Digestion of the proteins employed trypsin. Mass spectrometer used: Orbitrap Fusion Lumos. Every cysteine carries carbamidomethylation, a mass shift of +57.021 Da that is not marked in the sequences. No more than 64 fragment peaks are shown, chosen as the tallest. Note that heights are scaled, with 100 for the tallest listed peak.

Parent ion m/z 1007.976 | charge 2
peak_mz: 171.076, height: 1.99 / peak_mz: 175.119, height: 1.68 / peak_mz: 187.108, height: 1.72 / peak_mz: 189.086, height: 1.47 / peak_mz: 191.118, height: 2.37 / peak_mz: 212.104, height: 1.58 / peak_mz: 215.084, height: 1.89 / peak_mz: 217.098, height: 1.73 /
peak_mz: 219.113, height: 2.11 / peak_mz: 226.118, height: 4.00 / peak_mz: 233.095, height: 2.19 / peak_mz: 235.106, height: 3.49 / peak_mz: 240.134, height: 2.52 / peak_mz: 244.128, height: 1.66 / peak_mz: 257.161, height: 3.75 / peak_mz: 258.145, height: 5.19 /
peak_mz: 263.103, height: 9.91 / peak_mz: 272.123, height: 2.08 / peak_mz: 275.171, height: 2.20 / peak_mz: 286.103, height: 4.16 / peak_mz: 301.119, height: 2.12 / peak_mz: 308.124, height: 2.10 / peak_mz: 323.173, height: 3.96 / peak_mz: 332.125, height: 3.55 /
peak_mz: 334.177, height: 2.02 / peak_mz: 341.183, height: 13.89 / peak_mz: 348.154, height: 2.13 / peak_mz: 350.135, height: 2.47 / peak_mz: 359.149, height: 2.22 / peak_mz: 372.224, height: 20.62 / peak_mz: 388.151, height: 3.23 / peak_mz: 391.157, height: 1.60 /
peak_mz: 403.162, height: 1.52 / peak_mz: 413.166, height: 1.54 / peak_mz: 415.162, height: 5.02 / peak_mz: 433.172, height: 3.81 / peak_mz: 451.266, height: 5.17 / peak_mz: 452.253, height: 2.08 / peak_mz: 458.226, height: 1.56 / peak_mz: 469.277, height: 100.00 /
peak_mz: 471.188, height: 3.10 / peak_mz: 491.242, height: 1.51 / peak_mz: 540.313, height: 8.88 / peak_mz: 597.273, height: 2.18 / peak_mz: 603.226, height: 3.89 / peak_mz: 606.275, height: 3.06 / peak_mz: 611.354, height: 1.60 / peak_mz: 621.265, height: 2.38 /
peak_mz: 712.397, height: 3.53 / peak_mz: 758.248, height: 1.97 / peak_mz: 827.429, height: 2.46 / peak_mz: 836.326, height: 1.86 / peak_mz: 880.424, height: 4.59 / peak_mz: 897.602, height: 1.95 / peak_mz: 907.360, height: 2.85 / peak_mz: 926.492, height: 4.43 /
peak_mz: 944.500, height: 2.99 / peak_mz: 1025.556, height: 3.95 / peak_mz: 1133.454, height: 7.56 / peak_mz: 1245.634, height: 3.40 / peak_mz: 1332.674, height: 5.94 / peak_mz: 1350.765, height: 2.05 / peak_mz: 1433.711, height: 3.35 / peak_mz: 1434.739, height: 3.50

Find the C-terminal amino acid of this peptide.
Residue: lysine (K).

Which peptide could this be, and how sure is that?
* FDSTMTSGYVVDTAAPPQK (99%)

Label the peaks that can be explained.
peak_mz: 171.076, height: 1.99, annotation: internal ST-H2O / peak_mz: 175.119, height: 1.68, annotation: n/a / peak_mz: 187.108, height: 1.72, annotation: n/a / peak_mz: 189.086, height: 1.47, annotation: internal ST / peak_mz: 191.118, height: 2.37, annotation: n/a / peak_mz: 212.104, height: 1.58, annotation: n/a / peak_mz: 215.084, height: 1.89, annotation: internal TM-H2O / peak_mz: 217.098, height: 1.73, annotation: n/a /
peak_mz: 219.113, height: 2.11, annotation: n/a / peak_mz: 226.118, height: 4.00, annotation: internal PQ / peak_mz: 233.095, height: 2.19, annotation: internal TM / peak_mz: 235.106, height: 3.49, annotation: a2 / peak_mz: 240.134, height: 2.52, annotation: internal AAP / peak_mz: 244.128, height: 1.66, annotation: internal TAA / peak_mz: 257.161, height: 3.75, annotation: y2-H2O / peak_mz: 258.145, height: 5.19, annotation: y2-NH3 /
peak_mz: 263.103, height: 9.91, annotation: b2 / peak_mz: 272.123, height: 2.08, annotation: n/a / peak_mz: 275.171, height: 2.20, annotation: y2 / peak_mz: 286.103, height: 4.16, annotation: n/a / peak_mz: 301.119, height: 2.12, annotation: n/a / peak_mz: 308.124, height: 2.10, annotation: internal SGY / peak_mz: 323.173, height: 3.96, annotation: internal PPQ / peak_mz: 332.125, height: 3.55, annotation: b3-H2O /
peak_mz: 334.177, height: 2.02, annotation: n/a / peak_mz: 341.183, height: 13.89, annotation: internal TAAP / peak_mz: 348.154, height: 2.13, annotation: n/a / peak_mz: 350.135, height: 2.47, annotation: b3 / peak_mz: 359.149, height: 2.22, annotation: n/a / peak_mz: 372.224, height: 20.62, annotation: y3 / peak_mz: 388.151, height: 3.23, annotation: n/a / peak_mz: 391.157, height: 1.60, annotation: n/a /
peak_mz: 403.162, height: 1.52, annotation: n/a / peak_mz: 413.166, height: 1.54, annotation: n/a / peak_mz: 415.162, height: 5.02, annotation: n/a / peak_mz: 433.172, height: 3.81, annotation: b4-H2O / peak_mz: 451.266, height: 5.17, annotation: y4-H2O / peak_mz: 452.253, height: 2.08, annotation: y4-NH3 / peak_mz: 458.226, height: 1.56, annotation: n/a / peak_mz: 469.277, height: 100.00, annotation: y4 /
peak_mz: 471.188, height: 3.10, annotation: n/a / peak_mz: 491.242, height: 1.51, annotation: n/a / peak_mz: 540.313, height: 8.88, annotation: y5 / peak_mz: 597.273, height: 2.18, annotation: n/a / peak_mz: 603.226, height: 3.89, annotation: n/a / peak_mz: 606.275, height: 3.06, annotation: n/a / peak_mz: 611.354, height: 1.60, annotation: y6 / peak_mz: 621.265, height: 2.38, annotation: n/a /
peak_mz: 712.397, height: 3.53, annotation: y7 / peak_mz: 758.248, height: 1.97, annotation: n/a / peak_mz: 827.429, height: 2.46, annotation: y8 / peak_mz: 836.326, height: 1.86, annotation: n/a / peak_mz: 880.424, height: 4.59, annotation: n/a / peak_mz: 897.602, height: 1.95, annotation: n/a / peak_mz: 907.360, height: 2.85, annotation: n/a / peak_mz: 926.492, height: 4.43, annotation: y9 /
peak_mz: 944.500, height: 2.99, annotation: n/a / peak_mz: 1025.556, height: 3.95, annotation: y10 / peak_mz: 1133.454, height: 7.56, annotation: n/a / peak_mz: 1245.634, height: 3.40, annotation: y12 / peak_mz: 1332.674, height: 5.94, annotation: y13 / peak_mz: 1350.765, height: 2.05, annotation: n/a / peak_mz: 1433.711, height: 3.35, annotation: y14 / peak_mz: 1434.739, height: 3.50, annotation: n/a
Another precursor seems to contribute: SVFAEAYDPEADDDDTQK, charge 2, m/z 1008.42; its peaks: b2 187.108, b3 334.177, y4 491.242, y5 606.275, y7 836.326, y8 907.360, y10 1133.454